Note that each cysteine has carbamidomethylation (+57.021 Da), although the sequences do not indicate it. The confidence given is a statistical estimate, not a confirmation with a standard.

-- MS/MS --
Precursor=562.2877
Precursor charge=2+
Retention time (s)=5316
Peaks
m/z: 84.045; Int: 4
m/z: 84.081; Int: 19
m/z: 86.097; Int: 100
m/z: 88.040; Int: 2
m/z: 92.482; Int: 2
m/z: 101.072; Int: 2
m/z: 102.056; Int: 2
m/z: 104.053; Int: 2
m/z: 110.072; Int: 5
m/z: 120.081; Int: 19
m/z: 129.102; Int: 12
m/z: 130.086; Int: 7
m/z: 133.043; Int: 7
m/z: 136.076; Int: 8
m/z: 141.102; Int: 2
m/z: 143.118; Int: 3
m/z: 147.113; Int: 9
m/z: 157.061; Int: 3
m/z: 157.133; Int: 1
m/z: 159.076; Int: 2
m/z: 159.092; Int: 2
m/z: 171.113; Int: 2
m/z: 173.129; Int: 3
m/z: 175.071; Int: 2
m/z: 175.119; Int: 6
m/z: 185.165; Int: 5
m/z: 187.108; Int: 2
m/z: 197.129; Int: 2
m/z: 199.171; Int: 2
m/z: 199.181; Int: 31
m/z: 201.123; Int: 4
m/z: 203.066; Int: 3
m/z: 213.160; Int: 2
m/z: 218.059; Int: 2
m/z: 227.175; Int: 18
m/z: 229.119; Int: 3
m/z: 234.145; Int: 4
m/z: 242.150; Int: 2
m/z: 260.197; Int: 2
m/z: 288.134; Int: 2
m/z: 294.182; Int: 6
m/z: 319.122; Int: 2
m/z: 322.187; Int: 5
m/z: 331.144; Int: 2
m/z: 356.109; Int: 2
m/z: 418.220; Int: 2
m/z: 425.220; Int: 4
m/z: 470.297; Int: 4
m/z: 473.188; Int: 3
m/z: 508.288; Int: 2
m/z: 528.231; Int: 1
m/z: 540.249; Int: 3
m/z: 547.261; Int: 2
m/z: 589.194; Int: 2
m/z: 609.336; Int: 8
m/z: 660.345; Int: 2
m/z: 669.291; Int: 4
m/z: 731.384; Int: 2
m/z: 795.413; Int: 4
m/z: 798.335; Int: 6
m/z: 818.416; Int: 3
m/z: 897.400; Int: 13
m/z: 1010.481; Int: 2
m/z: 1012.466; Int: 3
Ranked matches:
#1 ILVEEDMFK - secure, 99%
Modified residues: none
Elemental formula: C51H82N10O16S
Backbone bonds with an ion: 8 of 8
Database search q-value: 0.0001
Protein match: Galectin (lgals3a, A0A8C4IQQ3)
Neutral mass: 1122.561 Da
Order not fixed by the main ion series: none
Identified fragments:
86.097  imm. L/I
199.181  a2+
84.081  imm. K-NH3
120.081  imm. F
227.175  b2+
897.400  y7+
129.102  y1-H2O+
147.113  y1+
130.086  y1-NH3+
294.182  y2+
798.335  y6+
185.165  int(LV-CO)
669.291  y5+
425.220  y3+
201.123  int(VE-CO)
84.045  imm. E-H2O
473.188  int(VEED)
229.119  int(VE)
540.249  y4+
1010.481  y8+
104.053  imm. M
102.056  imm. E
213.160  int(LV)
88.040  imm. D

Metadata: Species of origin: Dicentrarchus labrax. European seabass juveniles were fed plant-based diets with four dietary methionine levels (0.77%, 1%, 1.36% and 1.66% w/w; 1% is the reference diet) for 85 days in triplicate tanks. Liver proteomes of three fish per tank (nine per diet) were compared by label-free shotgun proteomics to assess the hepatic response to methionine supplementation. Recorded for this sample: material: liver; time: 85 days of feeding. Proteolysis was carried out with trypsin. Acquired on Q Exactive.